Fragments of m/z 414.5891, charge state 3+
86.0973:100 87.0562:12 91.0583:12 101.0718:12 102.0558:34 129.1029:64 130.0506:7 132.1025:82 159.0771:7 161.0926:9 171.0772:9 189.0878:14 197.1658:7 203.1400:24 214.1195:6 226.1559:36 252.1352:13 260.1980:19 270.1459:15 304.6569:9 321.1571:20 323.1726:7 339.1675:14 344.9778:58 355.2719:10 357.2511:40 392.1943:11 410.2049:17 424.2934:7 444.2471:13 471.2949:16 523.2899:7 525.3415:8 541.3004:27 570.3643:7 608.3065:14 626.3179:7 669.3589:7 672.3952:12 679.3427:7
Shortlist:
  KLISTEVNPKL (high)
Calculated mass: 1240.7391 Da
Intensity explained: 45%
From protein: Protein cramped-like (CRAMP1, Q96RY5)
Assignments:
86.0973 100 imm. L/I
87.0562 12 imm. N
91.0583 12 none
101.0718 12 none
102.0558 34 imm. E
129.1029 64 none
130.0506 7 none
132.1025 82 y1
159.0771 7 none
161.0926 9 none
171.0772 9 none
189.0878 14 none
197.1658 7 none
203.1400 24 none
214.1195 6 none
226.1559 36 none
252.1352 13 none
260.1980 19 y2
270.1459 15 none
304.6569 9 none
321.1571 20 none
323.1726 7 none
339.1675 14 none
344.9778 58 none
355.2719 10 b3
357.2511 40 y3
392.1943 11 none
410.2049 17 none
424.2934 7 b4-18
444.2471 13 y8^2+
471.2949 16 y4
523.2899 7 none
525.3415 8 b5-18
541.3004 27 none
570.3643 7 y5
608.3065 14 none
626.3179 7 none
669.3589 7 none
672.3952 12 b6
679.3427 7 none

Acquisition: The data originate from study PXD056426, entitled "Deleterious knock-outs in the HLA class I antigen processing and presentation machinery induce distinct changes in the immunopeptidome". The sample derives from Homo sapiens. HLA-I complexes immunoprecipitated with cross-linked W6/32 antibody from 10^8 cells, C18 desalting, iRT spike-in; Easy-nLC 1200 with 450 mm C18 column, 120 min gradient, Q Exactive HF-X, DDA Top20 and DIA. The sample: strain: HAP1; material: cultured cells; extract: HLA class I immunopeptides (W6/32 immunoprecipitation). These are peptides measured without any protease digest. Precursor fragmentation: HCD.